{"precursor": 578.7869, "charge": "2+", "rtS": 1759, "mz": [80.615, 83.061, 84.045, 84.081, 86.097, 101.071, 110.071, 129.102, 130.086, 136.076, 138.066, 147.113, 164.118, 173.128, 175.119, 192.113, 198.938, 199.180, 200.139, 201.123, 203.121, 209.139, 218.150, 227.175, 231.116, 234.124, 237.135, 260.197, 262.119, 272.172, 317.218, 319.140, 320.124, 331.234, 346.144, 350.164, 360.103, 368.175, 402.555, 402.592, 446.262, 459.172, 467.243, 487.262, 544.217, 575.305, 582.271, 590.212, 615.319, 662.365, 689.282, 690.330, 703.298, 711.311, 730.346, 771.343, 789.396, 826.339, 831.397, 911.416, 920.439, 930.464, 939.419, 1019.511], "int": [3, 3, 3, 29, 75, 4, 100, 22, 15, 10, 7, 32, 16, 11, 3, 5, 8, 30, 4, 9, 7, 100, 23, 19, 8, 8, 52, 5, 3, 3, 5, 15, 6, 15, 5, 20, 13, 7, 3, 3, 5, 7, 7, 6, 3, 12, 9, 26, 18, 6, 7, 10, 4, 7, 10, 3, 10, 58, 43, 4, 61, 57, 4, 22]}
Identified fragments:
147.113 → y1
218.150 → y2
331.234 → y3
446.262 → y4
575.305 → y5
690.330 → y6
789.396 → y7
920.439 → y8
1019.511 → y9
237.135 → b2
368.175 → b3
467.243 → b4
582.271 → b5
711.311 → b6
826.339 → b7
939.419 → b8
129.102 → y1-H2O
130.086 → y1-NH3
200.139 → y2-H2O
201.123 → y2-NH3
350.164 → b3-H2O
209.139 → a2
203.121 → internal VM-CO
231.116 → internal VM
346.144 → internal MVD
360.103 → internal DED
459.172 → internal VDED
84.045 → immonium E-H2O
84.081 → immonium K-NH3
86.097 → immonium L/I
110.071 → immonium H
Ranked matches:
  HVMVDEDIAK (prob. 99%)
Modified residues: none
Monoisotopic mass: 1155.5594 Da
Error: -0.1 ppm
Explained intensity: 68%
Backbone bonds with an ion: 9 of 9
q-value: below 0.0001
Measured neutral mass: 1155.559 Da
Residues whose order the peaks leave open: none

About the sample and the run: Species sampled: Schistosoma mansoni. Sample conditions: material: esophageal fragment; time: adult, 45 days after mouse infection. Protease: trypsin.